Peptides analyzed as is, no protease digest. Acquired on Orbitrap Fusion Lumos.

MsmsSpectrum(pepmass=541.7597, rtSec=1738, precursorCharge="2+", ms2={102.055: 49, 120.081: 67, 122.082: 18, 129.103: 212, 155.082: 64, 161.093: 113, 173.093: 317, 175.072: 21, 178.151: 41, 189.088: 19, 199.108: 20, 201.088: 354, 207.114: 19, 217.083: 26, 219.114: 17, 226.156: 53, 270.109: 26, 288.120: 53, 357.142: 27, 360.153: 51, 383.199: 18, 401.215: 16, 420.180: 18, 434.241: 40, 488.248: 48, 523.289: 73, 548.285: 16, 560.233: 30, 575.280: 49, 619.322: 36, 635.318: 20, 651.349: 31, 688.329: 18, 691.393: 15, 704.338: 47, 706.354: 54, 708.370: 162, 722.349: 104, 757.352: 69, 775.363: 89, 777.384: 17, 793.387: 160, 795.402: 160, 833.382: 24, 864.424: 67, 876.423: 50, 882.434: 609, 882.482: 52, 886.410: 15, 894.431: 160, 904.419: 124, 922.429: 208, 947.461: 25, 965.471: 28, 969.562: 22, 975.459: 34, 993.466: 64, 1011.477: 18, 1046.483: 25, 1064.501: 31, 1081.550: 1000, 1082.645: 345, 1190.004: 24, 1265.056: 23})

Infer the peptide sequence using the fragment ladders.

The precursor at m/z 541.7597 with charge 2+ has a neutral mass of 1081.505 Da.

For the y series, read from the C-terminus and start from water plus a proton (19.018):
y2 161.093: +142.075 = a gap consistent with A + A
y? 523.289: +362.196 = unidentified residues
y? 651.349: +128.060 = Q
y? 708.370: +57.021 = G
y? 795.402: +87.032 = S
y? 882.434: +87.032 = S
y? 1011.477: +129.043 = E
From the last y ion to the intact peptide (MH+): 71.04 = A

Reading from the N-terminal end, the b series starts at a proton (1.007):
b2 201.088: +200.081 = a gap that could be A + E, or C + P
b3 288.120: +87.032 = S
b? 560.233: +272.113 = unidentified residues
b? 688.329: +128.096 = K
b? 775.363: +87.034 = S
b? 922.429: +147.066 = F
b? 993.466: +71.037 = A
Whole peptide (MH+, less water) minus the last b ion: 71.04 = A

For the matched peptide, AESSGQKSFAA, the calculated mass is 1081.504 Da.

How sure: 0.99
Fragment annotation:
mz,ion
102.055,immonium E
120.081,immonium F
161.093,y2
173.093,a2
175.072,int SS
189.088,int ES-CO
201.088,b2
217.083,int ES
219.114,int FA
270.109,b3-H2O
288.120,b3
357.142,b4-H2O
360.153,int SSGQ
401.215,int SGQK
434.241,int KSFA
523.289,y5
560.233,b6
651.349,y6
688.329,b7
708.370,y7
757.352,b8-H2O
775.363,b8
777.384,y8-H2O
795.402,y8
864.424,y9-H2O
882.434,y9
894.431,a9
904.419,b9-H2O
922.429,b9
965.471,a10
975.459,b10-H2O
993.466,b10
1011.477,y10